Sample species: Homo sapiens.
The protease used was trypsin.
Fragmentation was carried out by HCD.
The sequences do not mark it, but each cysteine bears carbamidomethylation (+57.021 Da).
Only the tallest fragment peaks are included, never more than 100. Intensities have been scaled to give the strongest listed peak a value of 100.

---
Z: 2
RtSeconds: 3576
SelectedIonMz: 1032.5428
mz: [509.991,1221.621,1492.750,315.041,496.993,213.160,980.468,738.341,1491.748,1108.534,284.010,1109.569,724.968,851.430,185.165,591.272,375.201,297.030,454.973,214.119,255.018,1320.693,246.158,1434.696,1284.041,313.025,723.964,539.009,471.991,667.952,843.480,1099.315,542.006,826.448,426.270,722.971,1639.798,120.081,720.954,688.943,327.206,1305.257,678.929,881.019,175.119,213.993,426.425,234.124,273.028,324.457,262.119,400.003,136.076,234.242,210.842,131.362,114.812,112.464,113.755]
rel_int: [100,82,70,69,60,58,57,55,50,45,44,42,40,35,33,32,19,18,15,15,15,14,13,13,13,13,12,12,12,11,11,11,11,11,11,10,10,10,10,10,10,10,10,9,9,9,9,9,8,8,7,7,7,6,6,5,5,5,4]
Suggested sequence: LVVNFGNVLQEIFTDEAR (99%)
Chemical formula: C93H146N24O29; Theoretical neutral mass: 2063.0688 Da; Precursor mass error: +1.1 ppm; Explained intensity: 51%; Backbone bonds with an ion: 14 of 17; From protein: Interleukin-31 receptor subunit alpha (IL31RA, Q8NI17); Position in protein: 608-625; Organism: Homo sapiens; Precursor neutral mass: 2063.071 Da; Order not fixed by the main ion series: L1-V2, V3-N4, T14-D15
Peak identities:
y1: 175.119
y2: 246.158
y3: 375.201
y5: 591.272
y6: 738.341
y7: 851.430
y8: 980.468
y9: 1108.534
y10: 1221.621
y11: 1320.693
y12: 1434.696
y13: 1491.748
b2: 213.160
b4: 426.270
b8: 843.480
b8-NH3: 826.448
a2: 185.165
VN internal: 214.119
NF-CO internal: 234.124
NF internal: 262.119
NVL internal: 327.206
imm. F: 120.081
y13 13C: 1492.750